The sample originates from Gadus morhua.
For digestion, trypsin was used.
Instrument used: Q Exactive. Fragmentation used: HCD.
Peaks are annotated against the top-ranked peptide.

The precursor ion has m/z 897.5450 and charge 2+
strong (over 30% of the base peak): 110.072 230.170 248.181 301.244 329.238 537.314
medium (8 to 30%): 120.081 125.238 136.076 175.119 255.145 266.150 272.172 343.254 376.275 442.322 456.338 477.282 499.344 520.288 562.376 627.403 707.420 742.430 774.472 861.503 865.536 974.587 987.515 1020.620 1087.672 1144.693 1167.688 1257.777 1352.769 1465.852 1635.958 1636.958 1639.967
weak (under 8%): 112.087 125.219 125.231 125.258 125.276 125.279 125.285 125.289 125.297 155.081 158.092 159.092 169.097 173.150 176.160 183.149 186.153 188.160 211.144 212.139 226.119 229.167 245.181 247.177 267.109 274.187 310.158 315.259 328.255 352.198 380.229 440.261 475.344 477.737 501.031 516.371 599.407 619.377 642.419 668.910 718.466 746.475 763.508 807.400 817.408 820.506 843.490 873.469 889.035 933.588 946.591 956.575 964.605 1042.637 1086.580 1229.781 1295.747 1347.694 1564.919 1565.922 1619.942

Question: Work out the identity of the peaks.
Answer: {"112.09": "R-NH3 immonium", "120.08": "F immonium", "158.09": "y1-NH3", "169.10": "int(PA)", "175.12": "y1", "183.15": "int(IP-CO)", "211.14": "int(IP)", "230.17": "cleaved tag", "255.15": "y2-NH3", "266.15": "int(PPA)", "272.17": "y2", "301.24": "a1", "329.24": "b1", "440.26": "y4", "442.32": "b2", "499.34": "b3", "520.29": "y5-NH3", "537.31": "y5", "599.41": "a4", "627.40": "b4", "707.42": "y7", "746.48": "a5", "774.47": "b5", "820.51": "y8", "843.49": "b6-H2O", "861.50": "b6", "889.04": "precursor-NH3++", "933.59": "y9", "946.59": "a7", "956.58": "b7-H2O", "974.59": "b7", "1020.62": "y10", "1087.67": "b8", "1144.69": "b9", "1167.69": "y11", "1229.78": "a10", "1257.78": "b10", "1295.75": "y12", "1352.77": "y13", "1465.85": "y14"}

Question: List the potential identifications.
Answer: [TMT6plex]-VLGQFSLIGIPPAPR 99%

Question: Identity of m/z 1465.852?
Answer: That peak, m/z 1465.852, is y14: the last 14 residues (LGQFSLIGIPPAPR), charge 1+.

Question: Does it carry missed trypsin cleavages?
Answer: None were missed.

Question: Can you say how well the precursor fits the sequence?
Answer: Calculated m/z: 897.5456; error: -0.7 ppm.